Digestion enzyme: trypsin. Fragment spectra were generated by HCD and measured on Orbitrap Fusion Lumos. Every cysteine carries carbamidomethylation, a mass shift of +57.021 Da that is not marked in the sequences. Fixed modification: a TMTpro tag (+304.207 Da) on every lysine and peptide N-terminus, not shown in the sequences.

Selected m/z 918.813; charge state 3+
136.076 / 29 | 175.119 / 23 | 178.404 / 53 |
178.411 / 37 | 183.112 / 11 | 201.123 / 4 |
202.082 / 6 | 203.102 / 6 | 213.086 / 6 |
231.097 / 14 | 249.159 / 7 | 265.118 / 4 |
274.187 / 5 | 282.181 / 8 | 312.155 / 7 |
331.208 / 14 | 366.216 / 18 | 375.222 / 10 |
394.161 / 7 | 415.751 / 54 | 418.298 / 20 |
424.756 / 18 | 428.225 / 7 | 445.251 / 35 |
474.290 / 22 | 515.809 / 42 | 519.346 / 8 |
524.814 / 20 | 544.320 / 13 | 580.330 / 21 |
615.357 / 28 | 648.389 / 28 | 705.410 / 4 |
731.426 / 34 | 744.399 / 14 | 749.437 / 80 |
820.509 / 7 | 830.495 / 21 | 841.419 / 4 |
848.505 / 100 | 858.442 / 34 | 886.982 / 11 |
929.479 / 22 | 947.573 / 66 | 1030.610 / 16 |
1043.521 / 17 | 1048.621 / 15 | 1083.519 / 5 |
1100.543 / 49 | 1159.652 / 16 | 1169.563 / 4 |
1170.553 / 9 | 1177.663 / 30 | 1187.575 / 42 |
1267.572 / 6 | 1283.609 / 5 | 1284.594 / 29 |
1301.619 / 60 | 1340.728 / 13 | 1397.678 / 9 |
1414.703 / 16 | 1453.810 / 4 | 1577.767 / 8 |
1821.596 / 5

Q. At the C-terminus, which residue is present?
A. Arginine, written R.

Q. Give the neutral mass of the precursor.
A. From (m/z − 1.00728) × 3 we get 2753.417 Da.

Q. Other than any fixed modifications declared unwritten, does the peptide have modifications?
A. No reportable modification.

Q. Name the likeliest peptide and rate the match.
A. LTETVVTEYLNSGNANEAVNGVR (near certain)

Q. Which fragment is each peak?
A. 175.12 is y1; 274.19 is y2; 331.21 is y3; 445.25 is y4; 544.32 is y5; 615.36 is y6; 744.40 is y7; 858.44 is y8; 929.48 is y9; 1043.52 is y10; 1100.54 is y11; 1187.58 is y12; 1301.62 is y13; 1414.70 is y14; 1577.77 is y15; 418.30 is b1; 519.35 is b2; 648.39 is b3; 749.44 is b4; 848.51 is b5; 947.57 is b6; 1048.62 is b7; 1177.66 is b8; 1340.73 is b9; 1453.81 is b10; 428.23 is y4-NH3; 841.42 is y8-NH3; 1083.52 is y11-NH3; 1169.56 is y12-H2O; 1170.55 is y12-NH3; 1283.61 is y13-H2O; 1284.59 is y13-NH3; 1397.68 is y14-NH3; 731.43 is b4-H2O; 830.50 is b5-H2O; 1030.61 is b7-H2O; 1159.65 is b8-H2O; 820.51 is a5; 183.11 is internal TV-H2O; 201.12 is internal TV; 202.08 is internal NS; 203.10 is internal TE-CO; 213.09 is internal TE-H2O; 231.10 is internal TE; 394.16 is internal TEY; 136.08 is immonium Y

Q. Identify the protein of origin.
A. Eukaryotic translation initiation factor 4 gamma 2 (EIF4G2, P78344), residues 547 to 569.

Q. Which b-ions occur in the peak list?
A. b1, b2, b3, b4, b5, b6, b7, b8, b9 and b10.